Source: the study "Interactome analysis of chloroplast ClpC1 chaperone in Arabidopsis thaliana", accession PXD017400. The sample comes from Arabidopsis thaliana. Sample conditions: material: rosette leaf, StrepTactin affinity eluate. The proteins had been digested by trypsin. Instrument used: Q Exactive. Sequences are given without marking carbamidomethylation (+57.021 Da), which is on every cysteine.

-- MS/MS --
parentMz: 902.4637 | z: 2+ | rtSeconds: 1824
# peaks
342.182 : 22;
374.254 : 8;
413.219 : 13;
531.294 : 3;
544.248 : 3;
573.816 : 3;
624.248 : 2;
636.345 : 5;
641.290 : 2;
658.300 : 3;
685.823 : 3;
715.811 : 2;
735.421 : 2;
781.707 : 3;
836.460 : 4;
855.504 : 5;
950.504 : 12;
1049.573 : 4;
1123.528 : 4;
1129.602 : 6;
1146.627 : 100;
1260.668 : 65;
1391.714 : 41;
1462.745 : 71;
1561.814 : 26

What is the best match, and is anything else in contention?
NQVAMNPVNTVFDAKR
Estimated probability: 99%

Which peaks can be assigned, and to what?
| m/z | ion |
|---|---|
| 374.25 | y3 |
| 413.22 | b4 |
| 544.25 | b5 |
| 573.82 | y10++ |
| 636.35 | y5 |
| 658.30 | b6 |
| 735.42 | y6 |
| 836.46 | y7 |
| 950.50 | y8 |
| 1049.57 | y9 |
| 1129.60 | y10-NH3 |
| 1146.63 | y10 |
| 1260.67 | y11 |
| 1391.71 | y12 |
| 1462.75 | y13 |
| 1561.81 | y14 |

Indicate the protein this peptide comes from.
Heat shock 70 kDa protein 18 (HSP70-18, Q9C7X7), residues 60 to 75; it is shared, with other genes numbering 6.

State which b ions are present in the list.
b4, b5 and b6.

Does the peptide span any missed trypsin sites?
1, on the C-terminal side of K15.